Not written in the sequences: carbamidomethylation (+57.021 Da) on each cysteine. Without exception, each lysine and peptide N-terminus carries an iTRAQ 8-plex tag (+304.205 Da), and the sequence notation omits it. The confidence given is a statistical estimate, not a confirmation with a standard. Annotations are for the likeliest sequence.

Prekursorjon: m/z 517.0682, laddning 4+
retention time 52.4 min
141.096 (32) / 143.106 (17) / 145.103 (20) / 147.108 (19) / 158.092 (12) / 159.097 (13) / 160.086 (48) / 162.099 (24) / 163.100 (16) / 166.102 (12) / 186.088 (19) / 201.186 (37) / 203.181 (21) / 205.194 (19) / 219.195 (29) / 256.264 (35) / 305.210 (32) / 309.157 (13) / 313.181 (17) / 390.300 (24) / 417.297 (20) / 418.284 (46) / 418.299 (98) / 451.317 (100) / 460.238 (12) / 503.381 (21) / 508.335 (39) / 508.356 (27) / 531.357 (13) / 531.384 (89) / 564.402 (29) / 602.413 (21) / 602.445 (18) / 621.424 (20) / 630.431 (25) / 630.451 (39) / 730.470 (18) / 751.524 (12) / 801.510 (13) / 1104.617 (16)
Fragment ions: {"305.21": "cleaved tag", "390.30": "a_1", "418.30": "b_1", "451.32": "y_1", "503.38": "a_2", "531.38": "b_2", "564.40": "y_2", "602.41": "b_3", "730.47": "b_4", "801.51": "b_5", "1104.62": "b_8"}
Best hit: ILAQATSDLVNAIK (99%)
Modifications: only the fixed ones
Theoretical neutral mass: 2064.2404 Da
Matched intensity: 41%
Backbone bonds with an ion: 8 of 13
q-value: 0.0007
Source protein: Talin-1 (Tln1, P26039)
Organism: Mus musculus

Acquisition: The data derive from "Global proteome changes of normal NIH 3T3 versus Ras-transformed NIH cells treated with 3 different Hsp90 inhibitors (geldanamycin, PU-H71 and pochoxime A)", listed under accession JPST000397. Material from Mus musculus was analysed. Sample details: material: cultured fibroblast cells; time: 24 h treatment; medium: DMEM with 10% fetal bovine serum; mixed in run: normal NIH-3T3 and Ras-transformed NIH-3T3 cells treated with vehicle (DMSO), geldanamycin, PU-H71 or pochoxime A. The protease here was trypsin. What were the spectra measured on? TripleTOF 5600.